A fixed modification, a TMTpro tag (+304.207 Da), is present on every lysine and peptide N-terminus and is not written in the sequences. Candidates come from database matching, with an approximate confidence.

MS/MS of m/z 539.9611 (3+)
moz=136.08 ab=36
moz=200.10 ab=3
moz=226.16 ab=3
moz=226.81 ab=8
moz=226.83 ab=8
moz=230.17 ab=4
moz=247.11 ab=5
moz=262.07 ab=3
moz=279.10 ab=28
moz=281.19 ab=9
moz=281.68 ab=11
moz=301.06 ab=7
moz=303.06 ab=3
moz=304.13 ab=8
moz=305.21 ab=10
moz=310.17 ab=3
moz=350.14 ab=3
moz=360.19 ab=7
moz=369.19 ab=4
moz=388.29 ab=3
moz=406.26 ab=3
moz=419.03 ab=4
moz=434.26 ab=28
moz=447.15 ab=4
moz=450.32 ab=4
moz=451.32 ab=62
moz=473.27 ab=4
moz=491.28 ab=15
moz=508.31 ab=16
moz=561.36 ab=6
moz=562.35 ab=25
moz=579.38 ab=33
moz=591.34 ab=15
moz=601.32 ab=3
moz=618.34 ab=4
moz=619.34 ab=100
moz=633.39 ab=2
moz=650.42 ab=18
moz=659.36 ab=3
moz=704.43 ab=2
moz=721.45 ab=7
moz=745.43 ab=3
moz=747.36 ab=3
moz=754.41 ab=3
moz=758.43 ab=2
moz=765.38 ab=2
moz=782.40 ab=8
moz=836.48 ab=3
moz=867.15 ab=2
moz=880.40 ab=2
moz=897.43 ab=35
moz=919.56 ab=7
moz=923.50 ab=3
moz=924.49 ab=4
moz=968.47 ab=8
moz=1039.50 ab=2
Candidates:
1. EGQYDAAQK (confidence 99%)
Modifications: only the fixed ones
Calculated mass: 1616.8655 Da
Error: -2.5 ppm
Explained intensity: 79%
Cleavages seen: 8 of 8
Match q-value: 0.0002
Precursor neutral mass: 1616.861 Da
Fragment assignments:
moz=136.08 ab=36 ann=immonium Y
moz=200.10 ab=3 ann=internal AQ
moz=226.16 ab=3 ann=y1++
moz=226.81 ab=8 ann=?
moz=226.83 ab=8 ann=?
moz=230.17 ab=4 ann=?
moz=247.11 ab=5 ann=?
moz=262.07 ab=3 ann=?
moz=279.10 ab=28 ann=internal YD
moz=281.19 ab=9 ann=?
moz=281.68 ab=11 ann=y2-NH3++
moz=301.06 ab=7 ann=?
moz=303.06 ab=3 ann=?
moz=304.13 ab=8 ann=?
moz=305.21 ab=10 ann=tag ion
moz=310.17 ab=3 ann=?
moz=350.14 ab=3 ann=internal YDA
moz=360.19 ab=7 ann=?
moz=369.19 ab=4 ann=?
moz=388.29 ab=3 ann=?
moz=406.26 ab=3 ann=a1
moz=419.03 ab=4 ann=?
moz=434.26 ab=28 ann=b1
moz=447.15 ab=4 ann=?
moz=450.32 ab=4 ann=?
moz=451.32 ab=62 ann=y1
moz=473.27 ab=4 ann=b2-H2O
moz=491.28 ab=15 ann=b2
moz=508.31 ab=16 ann=?
moz=561.36 ab=6 ann=y2-H2O
moz=562.35 ab=25 ann=y2-NH3
moz=579.38 ab=33 ann=y2
moz=591.34 ab=15 ann=a3
moz=601.32 ab=3 ann=b3-H2O
moz=618.34 ab=4 ann=?
moz=619.34 ab=100 ann=b3
moz=633.39 ab=2 ann=y3-NH3
moz=650.42 ab=18 ann=y3
moz=659.36 ab=3 ann=?
moz=704.43 ab=2 ann=y4-NH3
moz=721.45 ab=7 ann=y4
moz=745.43 ab=3 ann=?
moz=747.36 ab=3 ann=?
moz=754.41 ab=3 ann=a4
moz=758.43 ab=2 ann=?
moz=765.38 ab=2 ann=b4-NH3
moz=782.40 ab=8 ann=b4
moz=836.48 ab=3 ann=y5
moz=867.15 ab=2 ann=?
moz=880.40 ab=2 ann=b5-NH3
moz=897.43 ab=35 ann=b5
moz=919.56 ab=7 ann=?
moz=923.50 ab=3 ann=?
moz=924.49 ab=4 ann=?
moz=968.47 ab=8 ann=b6
moz=1039.50 ab=2 ann=b7

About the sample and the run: The digesting enzyme was trypsin. The measurements were made on Orbitrap Fusion Lumos.